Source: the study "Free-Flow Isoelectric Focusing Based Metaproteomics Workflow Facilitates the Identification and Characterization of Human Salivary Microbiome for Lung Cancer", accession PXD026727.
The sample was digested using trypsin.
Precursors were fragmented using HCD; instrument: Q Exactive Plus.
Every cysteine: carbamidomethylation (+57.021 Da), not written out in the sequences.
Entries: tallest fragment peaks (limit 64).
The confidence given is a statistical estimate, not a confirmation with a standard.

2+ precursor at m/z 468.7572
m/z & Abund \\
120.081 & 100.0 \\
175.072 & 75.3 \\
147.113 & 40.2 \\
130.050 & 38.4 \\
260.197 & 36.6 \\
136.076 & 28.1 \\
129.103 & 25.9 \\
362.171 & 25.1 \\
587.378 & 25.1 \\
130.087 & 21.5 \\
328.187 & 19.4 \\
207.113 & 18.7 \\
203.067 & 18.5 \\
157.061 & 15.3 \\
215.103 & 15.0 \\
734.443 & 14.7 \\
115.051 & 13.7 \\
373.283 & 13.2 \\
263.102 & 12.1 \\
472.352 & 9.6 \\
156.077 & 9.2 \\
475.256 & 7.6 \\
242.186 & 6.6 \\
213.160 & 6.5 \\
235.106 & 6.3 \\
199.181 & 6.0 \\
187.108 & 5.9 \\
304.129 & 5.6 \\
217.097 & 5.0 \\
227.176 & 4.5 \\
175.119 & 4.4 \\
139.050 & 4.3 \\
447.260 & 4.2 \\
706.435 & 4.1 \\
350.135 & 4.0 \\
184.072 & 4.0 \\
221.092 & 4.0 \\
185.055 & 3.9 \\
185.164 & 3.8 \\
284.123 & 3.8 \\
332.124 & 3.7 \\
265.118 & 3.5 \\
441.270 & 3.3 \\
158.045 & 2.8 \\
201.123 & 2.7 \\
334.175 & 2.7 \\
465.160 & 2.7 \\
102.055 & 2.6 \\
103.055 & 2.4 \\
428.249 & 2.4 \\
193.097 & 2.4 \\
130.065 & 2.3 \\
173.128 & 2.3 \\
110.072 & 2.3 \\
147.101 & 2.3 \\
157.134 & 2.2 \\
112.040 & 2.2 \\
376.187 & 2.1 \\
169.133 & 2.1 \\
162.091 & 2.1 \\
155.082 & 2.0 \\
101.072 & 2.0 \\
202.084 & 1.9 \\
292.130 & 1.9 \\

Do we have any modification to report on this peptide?
Negative.

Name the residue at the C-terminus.
Lysine, i.e. K.

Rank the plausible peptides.
#1 DSFDVILK, 99%

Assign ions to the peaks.
y1 +K 147.113; y2 +L 260.197; y3 +I 373.283; y4 +V 472.352; y5 +D 587.378; y6 +F 734.443; b2 +DS 203.067; b3 +F 350.135; b4 +D 465.160; y1-H2O 129.103; y1-NH3 130.087; y2-H2O 242.186; b2-H2O 185.055; b3-H2O 332.124; a2 175.072; internal-VI-CO 185.164; internal-DV-CO 187.108; internal-IL-CO 199.181; internal-SF-CO 207.113; internal-VI 213.160; internal-DV 215.103; internal-SF-H2O 217.097; internal-IL 227.176; internal-SF 235.106; internal-FD 263.102; internal-DVI 328.187; internal-FDV 362.171; internal-DVIL 441.270; internal-FDVI 475.256; imm F 120.081

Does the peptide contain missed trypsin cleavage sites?
No missed cleavages.